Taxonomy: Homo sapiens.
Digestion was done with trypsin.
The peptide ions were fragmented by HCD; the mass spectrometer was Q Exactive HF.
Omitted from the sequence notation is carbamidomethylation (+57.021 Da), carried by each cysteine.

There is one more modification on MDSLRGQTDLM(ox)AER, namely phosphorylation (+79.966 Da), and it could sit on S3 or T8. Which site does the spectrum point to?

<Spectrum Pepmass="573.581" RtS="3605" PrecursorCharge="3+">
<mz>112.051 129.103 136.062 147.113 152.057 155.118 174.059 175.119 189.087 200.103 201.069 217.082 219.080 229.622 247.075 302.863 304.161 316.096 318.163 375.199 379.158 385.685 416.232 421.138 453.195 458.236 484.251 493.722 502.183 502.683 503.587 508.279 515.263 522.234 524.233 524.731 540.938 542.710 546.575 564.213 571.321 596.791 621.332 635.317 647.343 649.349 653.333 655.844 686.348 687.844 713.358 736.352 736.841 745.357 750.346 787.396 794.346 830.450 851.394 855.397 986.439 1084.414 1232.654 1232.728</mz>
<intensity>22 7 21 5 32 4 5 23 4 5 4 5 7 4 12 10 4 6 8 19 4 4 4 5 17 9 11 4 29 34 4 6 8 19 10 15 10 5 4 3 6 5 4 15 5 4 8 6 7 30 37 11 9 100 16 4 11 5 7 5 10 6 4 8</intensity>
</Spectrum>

S3 is the modified position, so the peptide reads MDS(ph)LRGQTDLM(ox)AER. The modification must be on S3, not on T8, to fit y10²⁺ at 596.791, y11²⁺ at 653.333 and y7 at 851.394.

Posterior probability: 99%
Peak labels:
  175.119 y1
  189.087 int TD-CO
  217.082 int TD
  219.080 a2
  247.075 b2
  304.161 y2
  316.096 b3-H3PO4
  318.163 y5²⁺
  375.199 y3
  385.685 b7-H3PO4²⁺
  458.236 y4-CH4SO
  493.722 b9-H3PO4²⁺
  522.234 y4
  542.710 b9²⁺
  571.321 y5-CH4SO
  596.791 y10²⁺
  621.332 y11-CH4SO²⁺
  635.317 y5
  653.333 y11²⁺
  686.348 y6-CH4SO
  687.844 y12-H3PO4²⁺
  745.357 y13-H3PO4²⁺
  750.346 y6
  787.396 y7-CH4SO
  794.346 y13²⁺
  851.394 y7
  986.439 b9-H3PO4
  1084.414 b9